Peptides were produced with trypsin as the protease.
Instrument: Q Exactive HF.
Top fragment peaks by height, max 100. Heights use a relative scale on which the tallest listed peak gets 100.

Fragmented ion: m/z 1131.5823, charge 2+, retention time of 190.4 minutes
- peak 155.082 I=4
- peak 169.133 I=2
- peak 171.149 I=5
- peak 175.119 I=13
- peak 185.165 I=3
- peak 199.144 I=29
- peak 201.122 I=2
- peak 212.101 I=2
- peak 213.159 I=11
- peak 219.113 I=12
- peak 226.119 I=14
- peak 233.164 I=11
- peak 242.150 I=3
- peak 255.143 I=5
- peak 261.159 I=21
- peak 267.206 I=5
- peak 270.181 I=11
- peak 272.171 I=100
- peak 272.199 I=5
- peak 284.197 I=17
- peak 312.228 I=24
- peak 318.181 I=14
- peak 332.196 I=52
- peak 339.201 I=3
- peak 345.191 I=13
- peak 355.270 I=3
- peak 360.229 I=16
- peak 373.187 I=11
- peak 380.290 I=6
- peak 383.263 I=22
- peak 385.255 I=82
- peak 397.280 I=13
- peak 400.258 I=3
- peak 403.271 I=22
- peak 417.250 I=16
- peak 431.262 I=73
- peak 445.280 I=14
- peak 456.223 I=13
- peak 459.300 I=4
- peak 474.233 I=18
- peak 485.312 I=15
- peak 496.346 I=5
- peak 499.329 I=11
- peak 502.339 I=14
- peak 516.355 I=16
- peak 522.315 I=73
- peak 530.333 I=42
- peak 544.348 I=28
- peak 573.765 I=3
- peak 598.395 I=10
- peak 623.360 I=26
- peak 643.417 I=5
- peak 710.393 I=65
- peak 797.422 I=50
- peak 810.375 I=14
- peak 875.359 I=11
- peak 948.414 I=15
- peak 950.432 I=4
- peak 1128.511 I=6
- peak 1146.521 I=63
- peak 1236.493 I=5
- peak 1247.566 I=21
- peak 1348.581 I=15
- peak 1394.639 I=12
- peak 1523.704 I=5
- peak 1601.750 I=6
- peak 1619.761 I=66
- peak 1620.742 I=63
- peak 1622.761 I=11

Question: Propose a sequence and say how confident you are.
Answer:
1. VVLFALPGAFTPTC[Trioxidation]SSTHLPR, probability 90%

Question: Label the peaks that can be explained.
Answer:
* 155.082 = internal PG
* 171.149 = a2
* 175.119 = y1
* 185.165 = internal VL-CO
* 199.144 = b2
* 213.159 = internal VL
* 219.113 = internal FA
* 226.119 = internal PGA
* 233.164 = internal LF-CO
* 255.143 = y2-NH3
* 261.159 = internal LF
* 272.171 = y2
* 312.228 = b3
* 332.196 = internal LFA
* 339.201 = internal ALPG
* 360.229 = internal VLF
* 373.187 = internal PGAF
* 385.255 = y3
* 431.262 = internal VLFA
* 445.280 = internal LFAL
* 459.300 = b4
* 474.233 = internal PGAFT
* 502.339 = a5
* 522.315 = y4
* 530.333 = b5
* 573.765 = y10++
* 623.360 = y5
* 643.417 = b6
* 710.393 = y6
* 797.422 = y7
* 810.375 = y15++
* 948.414 = y8
* 1128.511 = y10-H2O
* 1146.521 = y10
* 1247.566 = y11
* 1394.639 = y12
* 1601.750 = y15-H2O
* 1619.761 = y15